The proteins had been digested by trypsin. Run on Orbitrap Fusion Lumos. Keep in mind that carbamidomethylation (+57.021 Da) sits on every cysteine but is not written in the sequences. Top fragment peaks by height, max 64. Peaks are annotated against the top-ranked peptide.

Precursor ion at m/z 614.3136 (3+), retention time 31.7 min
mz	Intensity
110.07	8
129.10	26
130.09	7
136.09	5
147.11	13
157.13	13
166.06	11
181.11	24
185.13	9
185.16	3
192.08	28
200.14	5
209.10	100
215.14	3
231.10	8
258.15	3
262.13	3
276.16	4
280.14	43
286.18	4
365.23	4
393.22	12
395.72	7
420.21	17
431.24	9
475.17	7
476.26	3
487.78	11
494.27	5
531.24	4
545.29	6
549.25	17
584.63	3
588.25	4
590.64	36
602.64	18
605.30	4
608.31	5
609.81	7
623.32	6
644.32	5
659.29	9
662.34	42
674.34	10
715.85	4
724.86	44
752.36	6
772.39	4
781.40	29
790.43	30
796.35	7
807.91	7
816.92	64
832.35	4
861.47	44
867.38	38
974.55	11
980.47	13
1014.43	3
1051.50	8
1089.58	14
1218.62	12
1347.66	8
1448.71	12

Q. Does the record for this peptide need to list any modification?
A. No, none to report.

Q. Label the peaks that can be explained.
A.
- 147.11: y1 +K
- 276.16: y2 +E
- 420.21: y4 +GS
- 549.25: y5 +E
- 662.34: y6 +L
- 790.43: y7 +K
- 395.72: y7(2+)
- 861.47: y8 +A
- 431.24: y8(2+)
- 974.55: y9 +I
- 487.78: y9(2+)
- 1089.58: y10 +D
- 545.29: y10(2+)
- 1218.62: y11 +E
- 609.81: y11(2+)
- 1347.66: y12 +E
- 674.34: y12(2+)
- 1448.71: y13 +T
- 724.86: y13(2+)
- 781.40: y14(2+) +I
- 816.92: y15(2+) +A
- 590.64: y16(3+) +H
- 209.10: b2 +AH
- 280.14: b3 +A
- 393.22: b4 +I
- 494.27: b5 +T
- 623.32: b6 +E
- 752.36: b7 +E
- 867.38: b8 +D
- 980.47: b9 +I
- 1051.50: b10 +A
- 129.10: y1-H2O
- 130.09: y1-NH3
- 258.15: y2-H2O
- 531.24: y5-H2O
- 644.32: y6-H2O
- 715.85: y13-H2O(2+)
- 772.39: y14-H2O(2+)
- 807.91: y15-H2O(2+)
- 262.13: b3-H2O
- 476.26: b5-H2O
- 605.30: b6-H2O
- 181.11: a2
- 365.23: a4
- 608.31: prec-H2O(3+)
- 157.13: internal-AI-CO
- 185.13: internal-AI
- 200.14: internal-AK
- 215.14: internal-IT
- 231.10: internal-TE
- 286.18: internal-AIT
- 475.17: internal-TEED
- 110.07: imm H

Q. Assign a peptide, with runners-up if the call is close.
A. AHAITEEDIAKLEGSEK [high, 99%]